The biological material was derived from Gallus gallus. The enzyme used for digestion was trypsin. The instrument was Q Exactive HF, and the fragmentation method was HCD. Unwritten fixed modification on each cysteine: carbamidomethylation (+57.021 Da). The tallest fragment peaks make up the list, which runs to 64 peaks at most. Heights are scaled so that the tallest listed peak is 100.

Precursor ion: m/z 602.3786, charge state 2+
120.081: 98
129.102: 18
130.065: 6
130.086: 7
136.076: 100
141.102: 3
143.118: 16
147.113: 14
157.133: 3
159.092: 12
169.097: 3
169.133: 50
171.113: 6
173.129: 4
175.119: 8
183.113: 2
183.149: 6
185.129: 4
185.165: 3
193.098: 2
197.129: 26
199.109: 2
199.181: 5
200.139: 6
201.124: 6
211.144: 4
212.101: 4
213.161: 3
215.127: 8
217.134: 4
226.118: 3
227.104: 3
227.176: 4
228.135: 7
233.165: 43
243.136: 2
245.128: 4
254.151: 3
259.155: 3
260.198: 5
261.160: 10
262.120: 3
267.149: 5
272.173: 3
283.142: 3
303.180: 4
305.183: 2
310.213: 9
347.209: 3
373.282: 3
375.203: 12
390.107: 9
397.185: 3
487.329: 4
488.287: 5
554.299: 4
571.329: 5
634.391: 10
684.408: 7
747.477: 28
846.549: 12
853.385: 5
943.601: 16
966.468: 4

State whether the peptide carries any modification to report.
Modifications to report: none.

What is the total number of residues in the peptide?
10 residues long.

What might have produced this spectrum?
- FLPVLFNLLK: 99%

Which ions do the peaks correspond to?
F immonium (120.08), y1-H2O (129.10), y1-NH3 (130.09), y1 (147.11), a2 (233.17), y2 (260.20), b2 (261.16), internal-LPV (310.21), y3 (373.28), internal-LFN (375.20), y4 (487.33), internal-LFNL (488.29), internal-PVLFN (571.33), y5 (634.39), internal-PVLFNL (684.41), y6 (747.48), y7 (846.55), y8 (943.60)

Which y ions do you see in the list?
y1, y2, y3, y4, y5, y6, y7 and y8.

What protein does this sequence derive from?
NLR family member X1 (NLRX1, A0A8V0ZYD5), residues 599 to 608.

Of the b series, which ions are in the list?
b2.

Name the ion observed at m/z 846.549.
Ion: y7. m/z: 846.549. Corresponds to the last 7 residues (VLFNLLK), charge 1+.